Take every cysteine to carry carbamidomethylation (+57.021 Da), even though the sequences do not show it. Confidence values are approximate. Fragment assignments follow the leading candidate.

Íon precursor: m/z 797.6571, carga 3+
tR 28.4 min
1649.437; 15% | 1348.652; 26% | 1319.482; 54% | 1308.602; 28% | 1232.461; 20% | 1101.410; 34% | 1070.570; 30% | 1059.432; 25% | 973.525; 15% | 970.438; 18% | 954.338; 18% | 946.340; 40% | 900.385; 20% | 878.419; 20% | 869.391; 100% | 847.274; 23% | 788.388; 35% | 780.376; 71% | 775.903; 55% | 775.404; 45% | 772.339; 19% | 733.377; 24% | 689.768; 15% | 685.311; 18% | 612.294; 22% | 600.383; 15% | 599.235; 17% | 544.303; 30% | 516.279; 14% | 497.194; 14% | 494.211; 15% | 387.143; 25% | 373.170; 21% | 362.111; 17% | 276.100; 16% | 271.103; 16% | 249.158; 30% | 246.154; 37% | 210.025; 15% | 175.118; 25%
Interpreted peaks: y3 at 387.143; y6 at 685.311; y8 at 869.391; y9 at 970.438; b6 at 612.294; b8 at 900.385; y4-H2O at 497.194; internal SCN at 362.111
Best match: VPTAENCQSCNCTPSGIQCAH
Estimated probability: 90%
Modified residues: only the fixed ones; Calculated mass: 2389.9508 Da; Explained intensity: 21%; Cleavages seen: 6 of 20; Protein: Mucin-5B (MUC5B, Q9HC84); Position in protein: 1234-1254; Protein's organism: Homo sapiens; Precursor neutral mass: 2389.949 Da; Order not fixed by the main ion series: V1-N6, C7-Q8, S9-C12, P14-S15, G16-Q18, C19-H21

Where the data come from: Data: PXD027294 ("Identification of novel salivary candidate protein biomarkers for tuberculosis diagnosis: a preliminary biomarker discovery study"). The sample comes from Homo sapiens. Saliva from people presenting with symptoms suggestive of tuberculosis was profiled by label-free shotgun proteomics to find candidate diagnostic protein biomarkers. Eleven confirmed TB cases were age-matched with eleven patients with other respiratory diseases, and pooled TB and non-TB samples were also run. Protease: trypsin. Acquisition details: instrument Q Exactive, fragmentation HCD.